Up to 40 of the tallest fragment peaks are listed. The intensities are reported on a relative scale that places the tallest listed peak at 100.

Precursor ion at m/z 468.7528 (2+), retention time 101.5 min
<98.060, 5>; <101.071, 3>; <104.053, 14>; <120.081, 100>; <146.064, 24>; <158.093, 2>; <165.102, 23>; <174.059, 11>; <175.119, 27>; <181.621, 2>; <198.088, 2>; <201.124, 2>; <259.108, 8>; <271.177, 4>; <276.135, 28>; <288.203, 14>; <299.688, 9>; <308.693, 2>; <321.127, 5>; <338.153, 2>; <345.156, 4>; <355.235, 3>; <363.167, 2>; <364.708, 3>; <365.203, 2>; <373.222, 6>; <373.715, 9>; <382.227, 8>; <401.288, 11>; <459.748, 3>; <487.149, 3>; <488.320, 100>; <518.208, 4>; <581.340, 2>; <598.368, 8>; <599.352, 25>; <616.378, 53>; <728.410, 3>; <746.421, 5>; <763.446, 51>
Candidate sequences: {"[Acetyl]-MFQSLIR": 0.99}
Elemental formula: C42H69N11O11S
Error: +1.3 ppm
Matched intensity: 90%
Cleavages seen: 6 of 6
Measured neutral mass: 935.491 Da
Assigned peaks:
<98.060, 5> ?; <101.071, 3> immonium Q; <104.053, 14> immonium M; <120.081, 100> immonium F; <146.064, 24> a1; <158.093, 2> y1-NH3; <165.102, 23> ?; <174.059, 11> b1; <175.119, 27> y1; <181.621, 2> ?; <198.088, 2> ?; <201.124, 2> internal-SL; <259.108, 8> ?; <271.177, 4> y2-NH3; <276.135, 28> internal-FQ; <288.203, 14> y2; <299.688, 9> y5-H2O++; <308.693, 2> y5++; <321.127, 5> b2; <338.153, 2> ?; <345.156, 4> internal-FQS-H2O; <355.235, 3> ?; <363.167, 2> internal-FQS; <364.708, 3> ?; <365.203, 2> ?; <373.222, 6> y6-H2O++; <373.715, 9> y6-NH3++; <382.227, 8> y6++; <401.288, 11> y3; <459.748, 3> prec-H2O++; <487.149, 3> ?; <488.320, 100> y4; <518.208, 4> b4-H2O; <581.340, 2> ?; <598.368, 8> y5-H2O; <599.352, 25> y5-NH3; <616.378, 53> y5; <728.410, 3> ?; <746.421, 5> y6-NH3; <763.446, 51> y6

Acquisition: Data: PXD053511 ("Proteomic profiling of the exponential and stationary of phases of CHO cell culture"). The sample under study is from Cricetulus griseus. The sample: strain: CHO-K1GS (non-antibody producing); material: cell pellet; medium: CD FortiCHO with 4 mM L-glutamine; treatment: cycloheximide before harvest; dose: 100 µg/ml for 5 min; time: 96 h (exponential phase). Proteins were cut into peptides with trypsin. The instrument in this experiment was Orbitrap Eclipse; ions were fragmented by HCD.